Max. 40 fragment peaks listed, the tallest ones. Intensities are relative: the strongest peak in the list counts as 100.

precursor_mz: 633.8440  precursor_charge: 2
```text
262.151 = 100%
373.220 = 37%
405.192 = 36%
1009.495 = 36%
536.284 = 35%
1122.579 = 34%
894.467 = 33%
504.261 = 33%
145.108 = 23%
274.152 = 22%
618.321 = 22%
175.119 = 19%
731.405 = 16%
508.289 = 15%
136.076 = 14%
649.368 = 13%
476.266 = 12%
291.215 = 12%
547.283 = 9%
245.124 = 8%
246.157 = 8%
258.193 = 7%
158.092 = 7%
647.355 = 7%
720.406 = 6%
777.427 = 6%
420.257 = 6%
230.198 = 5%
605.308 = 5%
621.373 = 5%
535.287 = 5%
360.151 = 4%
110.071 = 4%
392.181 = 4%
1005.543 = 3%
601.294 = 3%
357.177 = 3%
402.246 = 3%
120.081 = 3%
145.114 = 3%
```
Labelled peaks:
y1 +R	175.119
y2 +S	262.151
y5 +GLD	547.283
y6 +A	618.321
y7 +I	731.405
y8 +Y	894.467
y9 +D	1009.495
b1 +[+144.1021]-I	258.193
b2 +D	373.220
b3 +Y	536.284
b4 +I	649.368
b5 +A	720.406
b6 +G	777.427
b8 +LD	1005.543
y1-NH3	158.092
y2-NH3	245.124
y3-NH3	360.151
y6-NH3	601.294
a1	230.198
a3	508.289
a4	621.373
int(AGLD)	357.177
int(DYI)	392.181
imm(Y)	136.076
intact tag	145.108
Interpretation: [+144.1021]-IDYIAGLDSR
Certainty: confident
Modified residues: an iTRAQ 4-plex tag on the N-terminus
Elemental formula: C53[13C]3H91N14[15N]O18
Bond coverage: 8 of 9
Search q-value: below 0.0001
Source protein: Adenine phosphoribosyltransferase (Aprt, P08030)
Residues: 58-67
Species: Mus musculus
Measured neutral mass: 1265.673 Da
Order taken from the database: L7-D8

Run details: The material is from Mus musculus. Experimental condition: material: sperm; itraq mix: Cmtm4 knockout and wild type. Proteins were subjected to digestion with trypsin. What were the spectra measured on? Q Exactive.